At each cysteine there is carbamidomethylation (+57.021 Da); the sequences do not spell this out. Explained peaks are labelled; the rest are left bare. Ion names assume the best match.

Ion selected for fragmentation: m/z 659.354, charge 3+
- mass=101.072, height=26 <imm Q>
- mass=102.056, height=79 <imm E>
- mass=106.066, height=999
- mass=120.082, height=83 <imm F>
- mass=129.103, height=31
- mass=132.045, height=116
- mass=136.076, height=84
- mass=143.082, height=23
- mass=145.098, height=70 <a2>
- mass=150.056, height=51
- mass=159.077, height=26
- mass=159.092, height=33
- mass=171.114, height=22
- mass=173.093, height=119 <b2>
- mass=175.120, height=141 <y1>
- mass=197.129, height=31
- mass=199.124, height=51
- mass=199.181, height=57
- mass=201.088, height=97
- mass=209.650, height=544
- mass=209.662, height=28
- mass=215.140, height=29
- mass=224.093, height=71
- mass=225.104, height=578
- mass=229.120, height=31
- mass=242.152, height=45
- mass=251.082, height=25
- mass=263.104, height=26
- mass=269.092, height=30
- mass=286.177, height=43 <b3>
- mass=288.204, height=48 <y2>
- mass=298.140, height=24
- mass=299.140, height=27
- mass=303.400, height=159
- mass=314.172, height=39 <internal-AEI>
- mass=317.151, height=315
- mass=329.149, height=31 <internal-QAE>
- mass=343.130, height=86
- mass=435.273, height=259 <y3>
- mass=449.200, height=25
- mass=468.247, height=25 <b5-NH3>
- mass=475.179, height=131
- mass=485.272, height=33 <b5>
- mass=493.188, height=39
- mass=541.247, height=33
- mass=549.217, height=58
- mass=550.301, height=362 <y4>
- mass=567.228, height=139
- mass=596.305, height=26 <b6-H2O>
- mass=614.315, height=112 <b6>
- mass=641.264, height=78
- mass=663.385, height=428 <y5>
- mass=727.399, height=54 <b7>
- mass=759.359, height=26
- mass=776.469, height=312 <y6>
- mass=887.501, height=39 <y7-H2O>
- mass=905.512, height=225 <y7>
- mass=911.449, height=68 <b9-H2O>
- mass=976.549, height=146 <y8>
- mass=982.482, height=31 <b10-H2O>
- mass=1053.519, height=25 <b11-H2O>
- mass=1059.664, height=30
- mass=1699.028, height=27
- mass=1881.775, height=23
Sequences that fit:
1. TAIQAEIDSAAELIDFIR (confidence 99%)
Mods: none | Formula: C87H142N22O30 | Intensity explained: 40% | Bonds covered: 13 of 17 | Measured neutral mass: 1975.040 Da

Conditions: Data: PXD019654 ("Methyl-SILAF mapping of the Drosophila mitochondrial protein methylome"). The sample is from Drosophila melanogaster. Protease for the digest: trypsin. Fragmentation was done with HCD.